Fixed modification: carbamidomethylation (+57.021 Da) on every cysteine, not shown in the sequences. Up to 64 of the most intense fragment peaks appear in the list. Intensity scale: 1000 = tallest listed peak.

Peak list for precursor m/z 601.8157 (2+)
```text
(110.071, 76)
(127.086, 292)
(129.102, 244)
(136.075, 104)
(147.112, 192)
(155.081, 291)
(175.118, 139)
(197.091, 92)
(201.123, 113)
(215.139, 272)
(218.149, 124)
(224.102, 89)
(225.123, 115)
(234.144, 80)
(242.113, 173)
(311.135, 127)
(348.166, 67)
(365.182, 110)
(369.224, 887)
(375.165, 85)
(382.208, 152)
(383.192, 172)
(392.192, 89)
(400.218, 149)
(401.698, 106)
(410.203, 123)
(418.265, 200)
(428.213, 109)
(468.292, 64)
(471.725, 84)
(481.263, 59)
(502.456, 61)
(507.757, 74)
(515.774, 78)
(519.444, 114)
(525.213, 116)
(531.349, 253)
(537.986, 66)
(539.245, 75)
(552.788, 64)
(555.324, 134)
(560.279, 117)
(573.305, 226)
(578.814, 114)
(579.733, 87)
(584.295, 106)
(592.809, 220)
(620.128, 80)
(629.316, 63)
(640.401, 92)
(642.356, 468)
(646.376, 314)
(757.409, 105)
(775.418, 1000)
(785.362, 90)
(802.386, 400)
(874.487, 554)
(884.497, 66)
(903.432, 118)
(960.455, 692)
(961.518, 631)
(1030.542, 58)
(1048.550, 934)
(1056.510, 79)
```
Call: GPSSVEDIK[Lactyl]AK
Estimated probability: 0.75
Measured neutral mass: 1201.617 Da
Assignments: 127.09 a2, 129.10 y1-H2O, 147.11 y1, 155.08 b2, 201.12 y2-NH3, 218.15 y2, 224.10 b3-H2O, 242.11 b3, 311.14 b4-H2O, 400.22 a5, 410.20 b5-H2O, 418.27 y3, 428.21 b5, 481.26 y8^2, 515.77 y9-H2O^2, 531.35 y4, 539.25 b6-H2O, 573.31 y10^2, 592.81 precursor-H2O^2, 646.38 y5, 757.41 y6-H2O, 775.42 y6, 785.36 b8, 874.49 y7, 961.52 y8, 1030.54 y9-H2O, 1048.55 y9, 1056.51 b10

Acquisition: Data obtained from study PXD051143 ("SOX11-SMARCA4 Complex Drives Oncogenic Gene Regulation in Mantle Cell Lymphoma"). organism=Homo sapiens. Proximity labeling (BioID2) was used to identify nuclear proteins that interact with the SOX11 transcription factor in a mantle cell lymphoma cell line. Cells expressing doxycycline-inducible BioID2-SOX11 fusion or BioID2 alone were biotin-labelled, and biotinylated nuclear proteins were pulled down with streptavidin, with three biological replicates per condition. Recorded for this sample: strain: JVM2; material: nuclear protein extract; genotype: BioID2-SOX11 fusion; treatment: doxycycline 0.1 ug/mL and biotin 50 uM; time: 24 h; extract: streptavidin pull-down of biotinylated proteins. The peptides come from proteins digested with trypsin. Instrument: Orbitrap Fusion Lumos (fragmentation by HCD).